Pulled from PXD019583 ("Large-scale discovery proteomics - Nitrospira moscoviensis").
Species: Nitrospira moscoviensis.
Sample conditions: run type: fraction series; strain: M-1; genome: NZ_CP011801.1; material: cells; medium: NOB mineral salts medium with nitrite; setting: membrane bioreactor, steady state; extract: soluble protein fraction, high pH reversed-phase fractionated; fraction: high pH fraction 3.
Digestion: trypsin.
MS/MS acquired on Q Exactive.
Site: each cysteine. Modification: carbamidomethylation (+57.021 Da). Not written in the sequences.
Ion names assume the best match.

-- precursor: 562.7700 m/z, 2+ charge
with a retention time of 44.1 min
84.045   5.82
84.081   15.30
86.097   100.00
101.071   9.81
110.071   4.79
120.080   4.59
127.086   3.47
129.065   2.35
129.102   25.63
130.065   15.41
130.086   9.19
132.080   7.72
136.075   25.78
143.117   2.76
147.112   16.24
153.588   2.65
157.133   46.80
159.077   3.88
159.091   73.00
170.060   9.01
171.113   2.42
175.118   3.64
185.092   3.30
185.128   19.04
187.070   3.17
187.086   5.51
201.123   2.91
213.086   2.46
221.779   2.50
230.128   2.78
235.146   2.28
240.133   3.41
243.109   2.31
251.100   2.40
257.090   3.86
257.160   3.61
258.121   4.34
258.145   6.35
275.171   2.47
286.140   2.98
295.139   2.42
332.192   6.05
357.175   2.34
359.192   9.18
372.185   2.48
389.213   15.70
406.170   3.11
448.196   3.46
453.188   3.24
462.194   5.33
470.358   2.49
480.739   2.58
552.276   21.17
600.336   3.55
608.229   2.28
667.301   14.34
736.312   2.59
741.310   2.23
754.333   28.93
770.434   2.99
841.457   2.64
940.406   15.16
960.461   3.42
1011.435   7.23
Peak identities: 84.05 -> immonium Q-NH3, 84.08 -> immonium K-NH3, 86.10 -> immonium L/I, 101.07 -> immonium Q, 129.10 -> y1-H2O, 130.09 -> y1-NH3, 136.08 -> immonium Y, 147.11 -> y1, 157.13 -> a2, 159.09 -> immonium W, 185.13 -> b2, 230.13 -> internal-AW-CO, 243.11 -> internal-GGQ, 257.16 -> y2-H2O, 258.12 -> internal-AW, 258.15 -> y2-NH3, 275.17 -> y2, 332.19 -> y3, 372.19 -> y4-NH3, 389.21 -> y4, 406.17 -> internal-YGGQ, 462.19 -> y8-NH3²⁺, 552.28 -> y5, 667.30 -> y6, 754.33 -> y7, 940.41 -> y8
Hits:
1. LAWSDYGGQK, high
Error: -3.9 ppm
Intensity explained: 76%
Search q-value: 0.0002
Taxon: Nitrospira moscoviensis
Measured neutral mass: 1123.525 Da
Residues whose order the peaks leave open: L1-A2